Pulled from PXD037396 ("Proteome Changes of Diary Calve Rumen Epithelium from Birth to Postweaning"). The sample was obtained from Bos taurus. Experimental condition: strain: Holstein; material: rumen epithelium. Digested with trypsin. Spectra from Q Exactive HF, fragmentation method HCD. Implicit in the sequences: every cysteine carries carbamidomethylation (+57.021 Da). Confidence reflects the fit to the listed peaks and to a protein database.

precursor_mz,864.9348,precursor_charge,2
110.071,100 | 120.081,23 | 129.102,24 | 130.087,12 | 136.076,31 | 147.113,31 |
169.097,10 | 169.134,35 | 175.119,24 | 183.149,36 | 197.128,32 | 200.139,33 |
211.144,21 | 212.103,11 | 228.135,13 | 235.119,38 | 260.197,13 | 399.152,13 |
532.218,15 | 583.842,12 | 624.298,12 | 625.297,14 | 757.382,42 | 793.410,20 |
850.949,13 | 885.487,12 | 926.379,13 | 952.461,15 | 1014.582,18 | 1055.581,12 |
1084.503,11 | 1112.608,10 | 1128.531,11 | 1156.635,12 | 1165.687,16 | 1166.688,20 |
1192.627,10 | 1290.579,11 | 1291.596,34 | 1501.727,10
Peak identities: 147.113 = y1 +K | 1291.596 = y12 | 197.128 = b2 +PV | 129.102 = y1-H2O | 130.087 = y1-NH3 | 169.134 = a2
Interpretation: PVLQDGASEEEINLSK
Conf.: low
Precursor neutral mass: 1727.855 Da